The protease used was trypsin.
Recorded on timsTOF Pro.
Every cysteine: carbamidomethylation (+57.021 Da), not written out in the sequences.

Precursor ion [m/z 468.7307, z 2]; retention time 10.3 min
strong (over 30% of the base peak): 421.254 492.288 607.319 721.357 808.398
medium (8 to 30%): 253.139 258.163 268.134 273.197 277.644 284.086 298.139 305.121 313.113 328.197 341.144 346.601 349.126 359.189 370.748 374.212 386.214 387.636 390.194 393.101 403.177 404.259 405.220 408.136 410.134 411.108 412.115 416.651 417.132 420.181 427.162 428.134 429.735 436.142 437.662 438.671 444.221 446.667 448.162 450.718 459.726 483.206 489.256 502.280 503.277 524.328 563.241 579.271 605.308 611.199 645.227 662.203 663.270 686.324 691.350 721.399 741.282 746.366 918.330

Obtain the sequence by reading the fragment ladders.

Given a precursor m/z of 468.7307 and a charge of 2+, the neutral mass equals 935.447 Da.

y ions, from the C-terminus, starting at water plus a proton (19.018):
y? 421.254: +402.236 = a stretch of undetermined residues
y? 492.288: +71.034 = A
y? 607.319: +115.031 = D
y? 721.357: +114.038 = N
y? 808.398: +87.041 = S
MH+ exceeds the last y ion by 128.06, corresponding to Q

From these steps alone: QSNDA(402.236 Da).

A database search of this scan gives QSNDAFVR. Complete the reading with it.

FVR accounts for the 402.236 gap (calc. 402.238).
Whole peptide: calculated 935.446 Da, measured 935.447.

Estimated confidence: 99%
Fragment assignments:
b3-NH3: 313.113
y3: 421.254
b4-H2O: 427.162
b4-NH3: 428.134
p-H2O(2+): 459.726
y4: 492.288
y5: 607.319
b6: 663.270
y6: 721.357
y7: 808.398